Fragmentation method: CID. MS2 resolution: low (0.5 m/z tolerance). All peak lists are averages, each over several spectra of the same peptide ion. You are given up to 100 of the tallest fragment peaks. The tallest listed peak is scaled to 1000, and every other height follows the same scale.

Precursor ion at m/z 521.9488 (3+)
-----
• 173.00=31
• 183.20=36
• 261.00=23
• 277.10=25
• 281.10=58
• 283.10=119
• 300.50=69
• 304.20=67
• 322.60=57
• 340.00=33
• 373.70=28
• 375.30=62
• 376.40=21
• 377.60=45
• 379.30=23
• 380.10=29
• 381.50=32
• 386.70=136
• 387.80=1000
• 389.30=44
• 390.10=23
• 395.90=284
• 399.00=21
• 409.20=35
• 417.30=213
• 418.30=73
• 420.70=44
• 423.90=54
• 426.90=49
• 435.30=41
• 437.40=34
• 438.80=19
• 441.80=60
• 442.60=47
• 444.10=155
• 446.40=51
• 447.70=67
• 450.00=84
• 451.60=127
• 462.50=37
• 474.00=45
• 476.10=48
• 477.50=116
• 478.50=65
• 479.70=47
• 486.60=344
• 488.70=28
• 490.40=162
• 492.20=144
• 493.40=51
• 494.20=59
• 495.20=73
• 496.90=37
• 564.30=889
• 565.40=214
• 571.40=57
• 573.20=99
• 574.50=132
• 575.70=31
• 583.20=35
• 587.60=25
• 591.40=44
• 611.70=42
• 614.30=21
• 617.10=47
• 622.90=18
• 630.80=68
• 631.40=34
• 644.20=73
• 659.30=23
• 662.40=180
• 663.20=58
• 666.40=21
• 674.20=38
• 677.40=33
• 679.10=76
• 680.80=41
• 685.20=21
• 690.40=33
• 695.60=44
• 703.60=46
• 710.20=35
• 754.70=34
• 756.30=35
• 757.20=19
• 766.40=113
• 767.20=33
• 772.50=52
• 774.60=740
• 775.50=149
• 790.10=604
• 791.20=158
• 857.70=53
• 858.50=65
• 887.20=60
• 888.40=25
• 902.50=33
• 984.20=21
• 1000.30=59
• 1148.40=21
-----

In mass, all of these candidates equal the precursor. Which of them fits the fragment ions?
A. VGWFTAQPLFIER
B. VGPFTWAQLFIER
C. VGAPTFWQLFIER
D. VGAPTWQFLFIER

Answer: A

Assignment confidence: near certain, 99%
Labelled peaks: 283.10: y_4²⁺; 304.20: y_2; 386.70: b_7-H2O²⁺; 387.80: y_6²⁺; 395.90: b_7²⁺; 417.30: y_3; 418.30: y_3 M+1; 444.10: b_8²⁺; 451.60: y_7²⁺; 490.40: b_4; 564.30: y_4; 565.40: y_4 M+1; 573.20: b_5-H2O; 574.50: b_10²⁺; 591.40: b_5; 662.40: b_6; 677.40: y_5; 774.60: y_6; 775.50: y_6 M+1; 902.50: y_7